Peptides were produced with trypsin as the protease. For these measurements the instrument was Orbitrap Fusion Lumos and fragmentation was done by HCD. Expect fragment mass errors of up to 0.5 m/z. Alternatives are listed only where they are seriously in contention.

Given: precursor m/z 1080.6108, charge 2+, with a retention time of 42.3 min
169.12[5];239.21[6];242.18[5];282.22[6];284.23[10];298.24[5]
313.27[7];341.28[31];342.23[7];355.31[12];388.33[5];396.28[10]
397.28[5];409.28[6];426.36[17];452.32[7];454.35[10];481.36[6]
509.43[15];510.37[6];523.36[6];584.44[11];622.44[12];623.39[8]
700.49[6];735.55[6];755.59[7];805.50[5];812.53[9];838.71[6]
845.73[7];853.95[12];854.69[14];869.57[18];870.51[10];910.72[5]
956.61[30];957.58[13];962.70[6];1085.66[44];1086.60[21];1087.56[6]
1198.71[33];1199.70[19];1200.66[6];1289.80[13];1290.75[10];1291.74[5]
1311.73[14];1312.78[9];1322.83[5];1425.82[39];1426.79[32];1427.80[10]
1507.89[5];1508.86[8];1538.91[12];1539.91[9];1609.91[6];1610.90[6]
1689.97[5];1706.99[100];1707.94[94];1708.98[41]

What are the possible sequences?
AVLGLPAINLIESGGGNPVAAAR (firm, 99%)

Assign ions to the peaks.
{"388.33": "y4", "584.44": "y6", "755.59": "y8", "812.53": "y9", "869.57": "y10", "956.61": "y11", "1085.66": "y12", "1198.71": "y13", "1311.73": "y14", "1425.82": "y15", "1538.91": "y16", "1609.91": "y17", "805.50": "y17²⁺", "1706.99": "y18", "853.95": "y18²⁺", "910.72": "y19²⁺", "284.23": "b3", "341.28": "b4", "454.35": "b5", "622.44": "b7", "735.55": "b8", "962.70": "b10", "1689.97": "y18-NH3", "313.27": "a4", "426.36": "a5", "523.36": "a6", "870.51": "y10 M+1", "957.58": "y11 M+1", "1086.60": "y12 M+1", "1199.70": "y13 M+1", "1312.78": "y14 M+1", "1426.79": "y15 M+1", "1539.91": "y16 M+1", "1610.90": "y17 M+1", "1707.94": "y18 M+1"}

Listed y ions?
y4, y6, y8, y9, y10, y11, y12, y13, y14, y15, y16, y17, y18 and y19.

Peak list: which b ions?
b3, b4, b5, b7, b8 and b10.